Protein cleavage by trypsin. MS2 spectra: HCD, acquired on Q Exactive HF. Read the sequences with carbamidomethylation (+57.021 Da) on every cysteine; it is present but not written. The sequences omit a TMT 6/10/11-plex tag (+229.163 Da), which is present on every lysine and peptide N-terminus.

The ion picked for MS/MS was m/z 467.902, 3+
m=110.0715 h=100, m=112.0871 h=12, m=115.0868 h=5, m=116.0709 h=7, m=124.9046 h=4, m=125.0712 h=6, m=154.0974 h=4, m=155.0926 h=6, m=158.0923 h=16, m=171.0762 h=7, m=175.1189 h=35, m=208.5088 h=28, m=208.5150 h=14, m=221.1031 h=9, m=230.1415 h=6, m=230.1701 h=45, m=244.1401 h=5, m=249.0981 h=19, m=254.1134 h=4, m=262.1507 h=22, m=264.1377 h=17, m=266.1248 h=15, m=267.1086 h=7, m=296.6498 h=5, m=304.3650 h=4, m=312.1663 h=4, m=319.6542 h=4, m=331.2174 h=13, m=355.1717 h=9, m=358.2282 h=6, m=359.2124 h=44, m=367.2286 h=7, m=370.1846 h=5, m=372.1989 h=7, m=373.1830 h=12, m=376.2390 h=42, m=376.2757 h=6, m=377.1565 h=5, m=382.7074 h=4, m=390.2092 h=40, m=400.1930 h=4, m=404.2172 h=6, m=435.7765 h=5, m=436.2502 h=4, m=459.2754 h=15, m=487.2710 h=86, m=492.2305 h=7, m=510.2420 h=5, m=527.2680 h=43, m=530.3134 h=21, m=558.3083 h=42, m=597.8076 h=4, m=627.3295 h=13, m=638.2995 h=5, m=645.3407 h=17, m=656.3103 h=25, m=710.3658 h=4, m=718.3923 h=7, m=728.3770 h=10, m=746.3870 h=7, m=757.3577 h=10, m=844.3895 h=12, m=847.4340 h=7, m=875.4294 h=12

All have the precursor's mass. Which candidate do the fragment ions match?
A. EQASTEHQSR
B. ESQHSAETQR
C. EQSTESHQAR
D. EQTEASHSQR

EQASTEHQSR (A). b and y ions with a match: 14 for A, 3 for B, 3 for C and 7 for D.

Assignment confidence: 0.99
Matched peaks:
Imm-H: 110.0715
Imm-R-NH3: 112.0871
y1-NH3+: 158.0923
y1+: 175.1189
intact tag: 230.1701
y2-H2O+: 244.1401
internal EH-H2O: 249.0981
y2+: 262.1507
y4++: 264.1377
internal HQ: 266.1248
internal EH: 267.1086
y5-H2O++: 319.6542
a1+: 331.2174
b1+: 359.2124
y3-H2O+: 372.1989
y3-NH3+: 373.1830
y3+: 390.2092
a2+: 459.2754
b2+: 487.2710
y4-NH3+: 510.2420
y4+: 527.2680
a3+: 530.3134
b3+: 558.3083
b4-H2O+: 627.3295
y5-H2O+: 638.2995
b4+: 645.3407
y5+: 656.3103
a5+: 718.3923
b5-H2O+: 728.3770
b5+: 746.3870
y6+: 757.3577
y7+: 844.3895
a6+: 847.4340
b6+: 875.4294